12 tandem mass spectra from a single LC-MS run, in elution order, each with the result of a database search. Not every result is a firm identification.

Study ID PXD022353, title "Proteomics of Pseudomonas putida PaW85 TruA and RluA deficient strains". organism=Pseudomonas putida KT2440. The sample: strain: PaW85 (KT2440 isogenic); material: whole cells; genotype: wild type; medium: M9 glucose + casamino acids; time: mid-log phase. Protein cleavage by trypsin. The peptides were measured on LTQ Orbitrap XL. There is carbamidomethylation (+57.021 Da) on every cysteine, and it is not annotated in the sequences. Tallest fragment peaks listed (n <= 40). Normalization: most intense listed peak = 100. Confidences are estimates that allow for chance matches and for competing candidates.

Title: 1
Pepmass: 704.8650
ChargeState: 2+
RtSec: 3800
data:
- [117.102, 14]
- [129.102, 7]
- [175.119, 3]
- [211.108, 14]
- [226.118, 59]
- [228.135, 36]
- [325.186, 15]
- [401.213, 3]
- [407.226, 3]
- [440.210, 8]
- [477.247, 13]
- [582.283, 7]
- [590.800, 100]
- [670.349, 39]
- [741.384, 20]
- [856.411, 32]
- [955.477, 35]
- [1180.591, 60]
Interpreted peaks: y1+ 175.119; y3+ 401.213; y6+ 670.349; y7+ 741.384; y8+ 856.411; y9+ 955.477; y11+ 1180.591; y11++ 590.800; b2+ 228.135; b3+ 325.186; y11-NH3++ 582.283; b2-NH3+ 211.108; internal QP 226.118; internal PQVD 440.210
Candidate: VQPQVDAPATPER as its M+1 isotope
Estimated confidence: very strong, 98%
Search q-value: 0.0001

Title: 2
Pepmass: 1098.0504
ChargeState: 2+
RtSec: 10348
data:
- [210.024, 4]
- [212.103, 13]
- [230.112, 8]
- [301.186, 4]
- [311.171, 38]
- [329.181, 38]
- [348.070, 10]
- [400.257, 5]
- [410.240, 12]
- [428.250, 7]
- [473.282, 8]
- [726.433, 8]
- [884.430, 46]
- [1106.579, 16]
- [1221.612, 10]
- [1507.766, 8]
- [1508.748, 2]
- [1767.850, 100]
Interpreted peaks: y5+ 473.282; y10+ 1106.579; y11+ 1221.612; y16+ 1767.850; y16++ 884.430; b3+ 230.112; b4+ 329.181; b5+ 428.250; b3-H2O+ 212.103; b4-H2O+ 311.171; b5-H2O+ 410.240; a4+ 301.186; a5+ 400.257
Candidate: GATVVPYGTQN[Deamidated]EIYLDVAAGR
Estimated confidence: strong, 90%
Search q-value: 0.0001

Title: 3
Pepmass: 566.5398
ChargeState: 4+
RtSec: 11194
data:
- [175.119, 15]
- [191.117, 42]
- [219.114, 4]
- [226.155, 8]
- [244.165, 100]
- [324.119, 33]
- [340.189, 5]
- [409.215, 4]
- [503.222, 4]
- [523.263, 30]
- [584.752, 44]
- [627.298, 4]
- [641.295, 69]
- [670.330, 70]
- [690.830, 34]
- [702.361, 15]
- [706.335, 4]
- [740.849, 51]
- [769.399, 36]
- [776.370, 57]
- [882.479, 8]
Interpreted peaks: y1+ 175.119; y3+ 409.215; y4+ 523.263; y5+ 670.330; y6+ 769.399; y7+ 882.479; b9++ 503.222; b10++ 584.752; b11++ 641.295; b12++ 690.830
Candidate: GHKEEHATDYIVLVFNAYR as its M+1 isotope
Estimated confidence: very strong, 99%
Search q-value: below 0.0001

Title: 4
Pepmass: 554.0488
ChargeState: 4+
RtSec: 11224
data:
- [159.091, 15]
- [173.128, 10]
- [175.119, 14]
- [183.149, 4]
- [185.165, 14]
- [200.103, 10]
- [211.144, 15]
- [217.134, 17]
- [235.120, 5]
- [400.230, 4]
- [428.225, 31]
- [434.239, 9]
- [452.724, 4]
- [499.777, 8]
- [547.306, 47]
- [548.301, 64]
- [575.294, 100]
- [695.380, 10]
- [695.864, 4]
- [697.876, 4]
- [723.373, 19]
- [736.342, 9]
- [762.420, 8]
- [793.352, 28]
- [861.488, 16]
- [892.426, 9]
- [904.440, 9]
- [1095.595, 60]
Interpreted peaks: y1+ 175.119; y6+ 762.420; y7+ 861.488; y8++ 499.777; y9+ 1095.595; y9++ 548.301; b4+ 428.225; b5+ 575.294; a4+ 400.230; internal LP-CO 183.149; internal GAA 200.103; internal LP 211.144; internal PH 235.120
Candidate: RDGVFPFGAAVPHVDYLPVR as its M+1 isotope
Estimated confidence: strong, 90%
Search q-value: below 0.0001

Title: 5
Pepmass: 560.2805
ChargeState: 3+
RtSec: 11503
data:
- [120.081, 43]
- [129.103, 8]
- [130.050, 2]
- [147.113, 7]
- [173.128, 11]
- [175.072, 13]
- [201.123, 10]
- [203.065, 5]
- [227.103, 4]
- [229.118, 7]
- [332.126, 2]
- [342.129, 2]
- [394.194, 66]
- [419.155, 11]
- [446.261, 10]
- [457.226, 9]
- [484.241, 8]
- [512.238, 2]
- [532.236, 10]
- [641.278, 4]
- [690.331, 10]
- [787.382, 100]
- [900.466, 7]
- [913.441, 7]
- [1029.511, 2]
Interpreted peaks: y1+ 147.113; y4+ 446.261; y6+ 690.331; y7+ 787.382; y7++ 394.194; y8+ 900.466; y9+ 1029.511; b2+ 203.065; y1-H2O+ 129.103; b3-H2O+ 332.126; b4-H2O+ 419.155; b5-H2O+ 532.236; a2+ 175.072; internal SL-CO 173.128; internal SL 201.123; internal PE 227.103; internal VE 229.118; internal PED 342.129; internal PEDGL 512.238; internal PEDGLE 641.278; Imm-F 120.081
Candidate: DSFSLVELPEDGLEK as its M+1 isotope
Estimated confidence: very strong, 99%
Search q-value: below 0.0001

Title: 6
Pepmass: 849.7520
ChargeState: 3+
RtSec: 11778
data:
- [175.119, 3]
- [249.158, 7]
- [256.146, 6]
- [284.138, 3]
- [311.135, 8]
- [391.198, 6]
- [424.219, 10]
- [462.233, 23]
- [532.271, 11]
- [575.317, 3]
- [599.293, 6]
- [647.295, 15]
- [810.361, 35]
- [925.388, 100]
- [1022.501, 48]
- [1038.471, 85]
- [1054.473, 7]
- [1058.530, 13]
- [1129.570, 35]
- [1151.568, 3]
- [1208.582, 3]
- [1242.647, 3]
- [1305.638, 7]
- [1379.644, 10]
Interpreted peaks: y1+ 175.119; y4+ 532.271; y5+ 647.295; y6+ 810.361; y7+ 925.388; y8+ 1038.471; y10+ 1208.582; b3+ 391.198; b4+ 462.233; b5+ 575.317; b10+ 1151.568; a2+ 249.158
Candidate: LYNAIQYGIDANGLIDYDEVER as its M+3 isotope
Estimated confidence: strong, 95%
Next best: LYNAIQYGIDAN[Deamidated]GLIDYDEVER as its M+2 isotope (very weak, 5%)
The 1 Da shift has two readings: isotope or deamidation.
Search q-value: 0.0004

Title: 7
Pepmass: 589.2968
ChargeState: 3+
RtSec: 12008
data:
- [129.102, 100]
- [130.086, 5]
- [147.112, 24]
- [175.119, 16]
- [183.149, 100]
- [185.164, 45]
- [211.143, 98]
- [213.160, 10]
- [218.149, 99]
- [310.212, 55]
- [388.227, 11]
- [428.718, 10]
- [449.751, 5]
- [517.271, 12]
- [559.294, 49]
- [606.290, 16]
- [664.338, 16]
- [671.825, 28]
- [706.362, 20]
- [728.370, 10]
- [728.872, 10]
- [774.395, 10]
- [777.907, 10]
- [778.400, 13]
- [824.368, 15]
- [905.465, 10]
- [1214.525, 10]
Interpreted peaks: y1+ 175.119; y4+ 388.227; y5+ 517.271; y6+ 664.338; y7+ 824.368; b2+ 213.160; b3+ 310.212; a2+ 185.164
Candidate: LVPSMTALQCFEAAAR as its M+1 isotope
Estimated confidence: strong, 90%
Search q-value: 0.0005

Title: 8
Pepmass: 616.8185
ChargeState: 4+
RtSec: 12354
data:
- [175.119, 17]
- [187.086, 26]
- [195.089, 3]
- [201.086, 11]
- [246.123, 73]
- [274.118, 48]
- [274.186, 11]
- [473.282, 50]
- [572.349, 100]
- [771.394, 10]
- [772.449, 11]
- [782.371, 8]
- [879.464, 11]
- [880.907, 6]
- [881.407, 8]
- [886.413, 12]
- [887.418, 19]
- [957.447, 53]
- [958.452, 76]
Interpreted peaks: y1+ 175.119; y4+ 473.282; y5+ 572.349; y16++ 879.464; b2+ 201.086; b14++ 782.371; b16-H2O++ 880.907; b16-NH3++ 881.407
Candidate: EAKDYVSEVDRAAEQSIVNALR as its M+1 isotope
Estimated confidence: strong, 90%
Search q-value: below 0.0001

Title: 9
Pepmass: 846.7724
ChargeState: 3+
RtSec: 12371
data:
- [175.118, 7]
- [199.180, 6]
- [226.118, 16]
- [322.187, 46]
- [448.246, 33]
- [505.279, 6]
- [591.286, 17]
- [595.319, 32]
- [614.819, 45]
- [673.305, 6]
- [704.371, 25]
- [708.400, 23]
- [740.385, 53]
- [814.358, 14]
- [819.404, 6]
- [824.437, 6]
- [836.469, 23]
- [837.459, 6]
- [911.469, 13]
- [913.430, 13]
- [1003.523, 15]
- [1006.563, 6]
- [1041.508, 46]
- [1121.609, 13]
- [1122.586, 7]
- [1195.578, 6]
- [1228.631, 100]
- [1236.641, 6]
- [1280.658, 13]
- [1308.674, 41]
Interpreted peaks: y1+ 175.118; y2+ 322.187; y5+ 591.286; y6+ 704.371; y7+ 819.404; y9+ 1003.523; y11+ 1228.631; y11++ 614.819; b6+ 673.305; b10+ 1041.508; b12+ 1195.578; b13+ 1308.674; internal PQ 226.118
Candidate: GREQAMPASLPGIPQALDLPGDFR as its M+2 isotope
Estimated confidence: strong, 90%
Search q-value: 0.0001

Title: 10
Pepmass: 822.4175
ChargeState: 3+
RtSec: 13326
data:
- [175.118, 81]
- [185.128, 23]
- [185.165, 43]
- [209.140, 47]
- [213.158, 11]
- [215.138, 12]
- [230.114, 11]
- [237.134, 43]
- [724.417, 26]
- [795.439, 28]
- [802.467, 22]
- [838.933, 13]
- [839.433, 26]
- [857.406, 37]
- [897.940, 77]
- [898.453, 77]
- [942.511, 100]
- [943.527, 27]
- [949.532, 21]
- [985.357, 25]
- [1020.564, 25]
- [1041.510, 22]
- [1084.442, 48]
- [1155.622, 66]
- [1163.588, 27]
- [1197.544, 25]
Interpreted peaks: y1+ 175.118; y6+ 724.417; y7+ 795.439; y8+ 942.511; y10+ 1155.622; b2+ 237.134; b10+ 1084.442; b11+ 1197.544; a2+ 209.140; internal LA 185.128; internal VL-CO 185.165; internal VL 213.158
Candidate: HVN[Deamidated]TNSDSEVLLNVFAHELAVR
Estimated confidence: weak, 45%
Next best: HVNTN[Deamidated]SDSEVLLNVFAHELAVR (weak, 40%)
The doubt is over which residue is modified.

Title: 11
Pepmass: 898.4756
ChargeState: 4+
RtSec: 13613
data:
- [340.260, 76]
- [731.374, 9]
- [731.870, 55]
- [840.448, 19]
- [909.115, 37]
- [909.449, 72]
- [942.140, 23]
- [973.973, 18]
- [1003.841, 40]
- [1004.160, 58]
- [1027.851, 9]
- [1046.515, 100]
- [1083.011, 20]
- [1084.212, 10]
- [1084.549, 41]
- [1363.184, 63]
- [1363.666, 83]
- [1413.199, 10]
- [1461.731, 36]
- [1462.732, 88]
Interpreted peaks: y6+ 731.374; y9+ 1046.515; y18++ 973.973; y26++ 1363.184; y26+++ 909.115; y27+++ 942.140; y29+++ 1003.841; y32+++ 1084.212; b3+ 340.260; y26+++ 13C 909.449; y32+++ 13C 1084.549
Candidate: IIILGAGQVGGTLAEHLASEANDITVVDTDGDRLR as its M+1 isotope
Estimated confidence: weak, 60%

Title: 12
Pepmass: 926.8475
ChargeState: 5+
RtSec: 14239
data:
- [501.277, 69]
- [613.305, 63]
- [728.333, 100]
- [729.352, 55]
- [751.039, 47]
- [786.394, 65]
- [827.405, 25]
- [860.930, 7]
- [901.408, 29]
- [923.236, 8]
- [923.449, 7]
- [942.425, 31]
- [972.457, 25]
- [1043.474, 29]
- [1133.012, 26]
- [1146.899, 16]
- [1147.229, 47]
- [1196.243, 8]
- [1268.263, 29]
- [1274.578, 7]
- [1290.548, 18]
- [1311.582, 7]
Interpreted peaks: y5+ 613.305; y6+ 728.333; y7+ 827.405; y8+ 942.425; y9+ 1043.474; y19++ 1133.012; b19+++ 751.039; b29+++ 1146.899; b29+++ 13C 1147.229
Candidate: KLATQALYQWHMAQHSLNEIEAQFRVDNDFTDVDGAYFR as its M+2 isotope
Estimated confidence: weak, 40%
Next best: KLATQALYQWHM[Oxidation]AQHSLNEVEAQFRVDNDFTDVDGAYFR (very weak, 10%); KLATQALYQWHMAQHSLN[Deamidated]EIEAQFRVDNDFTDVDGAYFR as its M+1 isotope (very weak, 5%)